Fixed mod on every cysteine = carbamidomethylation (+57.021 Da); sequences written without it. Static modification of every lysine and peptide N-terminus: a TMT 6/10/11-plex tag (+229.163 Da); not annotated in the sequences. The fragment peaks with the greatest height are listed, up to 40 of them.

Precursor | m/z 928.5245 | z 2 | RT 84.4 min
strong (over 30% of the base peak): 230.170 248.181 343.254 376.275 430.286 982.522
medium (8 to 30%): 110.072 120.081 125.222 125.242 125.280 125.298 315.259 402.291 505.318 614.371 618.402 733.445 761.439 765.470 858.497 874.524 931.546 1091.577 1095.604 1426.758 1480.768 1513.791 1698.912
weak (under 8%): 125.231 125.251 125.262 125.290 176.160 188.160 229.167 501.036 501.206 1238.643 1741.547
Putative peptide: LSPSFLGCFLEK [firm]
Calculated monoisotopic mass: 1855.0319 Da | Measured neutral mass: 1855.034 Da | Order not fixed by the main ion series: P3-S4
Annotation:
Imm-F: 120.081
whole tag: 230.170
a1: 315.259
b1: 343.254
y1: 376.275
a2: 402.291
b2: 430.286
y2: 505.318
b4: 614.371
y3: 618.402
a5: 733.445
b5: 761.439
y4: 765.470
b6: 874.524
b7: 931.546
y6: 982.522
b8: 1091.577
y7: 1095.604
b9: 1238.643
y10: 1426.758
b11: 1480.768
y11: 1513.791

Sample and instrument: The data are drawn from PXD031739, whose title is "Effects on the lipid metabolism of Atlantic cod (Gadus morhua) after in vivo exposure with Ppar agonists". The sample comes from Gadus morhua. Recorded for this sample: material: liver. Digestion: trypsin. MS instrument: Q Exactive | fragmentation: HCD.